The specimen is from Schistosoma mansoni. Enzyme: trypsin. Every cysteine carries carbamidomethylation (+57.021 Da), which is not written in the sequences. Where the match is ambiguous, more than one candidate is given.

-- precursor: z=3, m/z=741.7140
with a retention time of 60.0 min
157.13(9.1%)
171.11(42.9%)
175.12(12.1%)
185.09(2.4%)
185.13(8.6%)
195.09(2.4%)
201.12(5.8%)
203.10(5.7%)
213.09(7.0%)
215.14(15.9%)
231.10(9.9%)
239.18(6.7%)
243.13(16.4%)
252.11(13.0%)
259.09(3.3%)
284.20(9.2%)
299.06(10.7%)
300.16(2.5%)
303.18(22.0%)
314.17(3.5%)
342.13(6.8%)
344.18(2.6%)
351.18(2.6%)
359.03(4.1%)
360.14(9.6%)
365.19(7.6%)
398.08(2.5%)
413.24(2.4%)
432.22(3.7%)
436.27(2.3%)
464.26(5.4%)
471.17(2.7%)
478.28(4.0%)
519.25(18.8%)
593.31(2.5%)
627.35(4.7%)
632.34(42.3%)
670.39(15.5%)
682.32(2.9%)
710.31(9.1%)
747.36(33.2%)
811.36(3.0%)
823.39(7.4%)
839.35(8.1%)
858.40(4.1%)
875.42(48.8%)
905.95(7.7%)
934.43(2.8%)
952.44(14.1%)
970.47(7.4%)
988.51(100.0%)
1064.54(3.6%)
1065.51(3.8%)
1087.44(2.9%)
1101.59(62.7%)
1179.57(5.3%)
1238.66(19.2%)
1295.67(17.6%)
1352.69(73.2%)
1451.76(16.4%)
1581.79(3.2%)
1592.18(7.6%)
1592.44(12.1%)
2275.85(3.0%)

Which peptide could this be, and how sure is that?
VALETEEVGGHILQDLSEQR
Certainty: 99%

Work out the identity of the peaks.
- 175.12: y(1)
- 303.18: y(2)
- 432.22: y(3)
- 519.25: y(4)
- 632.34: y(5)
- 747.36: y(6)
- 875.42: y(7)
- 988.51: y(8)
- 1101.59: y(9)
- 1238.66: y(10)
- 1295.67: y(11)
- 1352.69: y(12)
- 1451.76: y(13)
- 905.95: y(16)++
- 970.47: y(17)++
- 171.11: b(2)
- 284.20: b(3)
- 413.24: b(4)
- 858.40: y(7)-NH3
- 157.13: internal AL-CO
- 185.13: internal AL
- 195.09: internal GH
- 201.12: internal LS
- 203.10: internal ET-CO
- 213.09: internal ET-H2O
- 215.14: internal LE-CO
- 231.10: internal ET
- 243.13: internal LE
- 252.11: internal GGH
- 259.09: internal EE
- 314.17: internal ALE
- 342.13: internal ETE-H2O
- 344.18: internal LET
- 351.18: internal VGGH
- 360.14: internal ETE
- 365.19: internal GGHI

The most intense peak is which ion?
The peak at m/z 988.51 comes from y(8), that is, the last 8 residues (LQDLSEQR), charge 1+.

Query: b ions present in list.
b2, b3 and b4.

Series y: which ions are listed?
y1, y2, y3, y4, y5, y6, y7, y8, y9, y10, y11, y12, y13, y16 and y17.

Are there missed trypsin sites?
None present.